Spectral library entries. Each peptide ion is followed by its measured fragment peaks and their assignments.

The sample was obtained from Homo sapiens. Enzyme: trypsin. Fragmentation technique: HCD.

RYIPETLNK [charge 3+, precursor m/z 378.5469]
100.112 5
101.071 6
110.071 20
112.087 5 imm. R-NH3
120.080 38
129.102 35 y1-H2O
130.086 12 y1-NH3
133.127 7
136.075 100 imm. Y
137.103 5
137.116 9
143.081 20
146.591 7
147.112 14 y1
151.137 9
155.126 9
157.108 7
159.091 6
173.128 6
175.118 8
178.097 11
185.126 8
187.144 13 int(TL-CO)
191.083 9
199.106 11 int(PE-CO)
203.134 15
207.112 15
209.092 5 int(PE-H2O)
215.138 7 int(TL)
226.117 16
227.102 11 int(PE)
228.133 5 int(LN)
237.123 5
244.128 7 y2-NH3
249.159 5
261.154 24 y2
275.148 6
283.144 6
292.175 29 a2
320.170 56 b2
328.146 9
337.197 15
342.187 9 y6-H2O^2
351.194 9 y6^2
362.179 7
374.241 8 y3
400.181 5
400.677 9
405.259 51 a3
433.254 90 b3
444.224 12
462.318 5
475.285 22 y4
521.356 9
523.271 6
552.244 5
586.312 9 y5-H2O
592.392 5
604.327 12 y5
607.284 9
659.354 9 b5
665.353 7
689.304 12
701.378 10 y6
Confidence: 0.99

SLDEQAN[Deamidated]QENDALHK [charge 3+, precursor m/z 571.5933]
101.071 14 imm. Q
102.055 13 imm. E
110.071 9 imm. H
116.070 12
120.080 5
129.102 16 y1-H2O
130.086 12 y1-NH3
136.075 9
147.112 25 y1
166.050 8
173.128 100 a2
183.075 9
200.102 12 int(QA)
201.123 22 b2
215.138 3
217.080 9 int(DE-CO)
229.116 3 int(LD)
241.080 3
244.091 7 int(N[Deamidated]Q)
245.076 12 int(DE)
258.143 8
266.159 5 y2-H2O
276.152 6
284.169 6 y2
315.127 3 int(QAN[Deamidated])
316.148 9 b3
355.121 3
373.136 12
385.015 3
444.168 6 int(DEQA)
451.158 3
468.289 3 y4
469.218 3 y8-NH3^2
477.730 2 y8^2
508.478 3
508.725 6
535.244 7 y9^2
549.705 3
573.928 3
603.263 3
617.281 3
622.623 49
625.787 3 y11-H2O^2
626.276 12 b6-H2O
658.332 3
659.633 16
665.303 3
665.643 5
690.303 2 y12-H2O^2
691.634 2
697.349 6 y6
698.342 7
699.319 2 y12^2
731.319 3
756.827 10 y13^2
795.855 2
796.351 5
826.391 8 y7
860.368 7
901.307 2
1030.344 9
1069.489 12 y9
1070.468 7
1140.508 9 y10
Confidence: 0.90
Runners-up: SLDEQANQ[Deamidated]ENDALHK - 0.10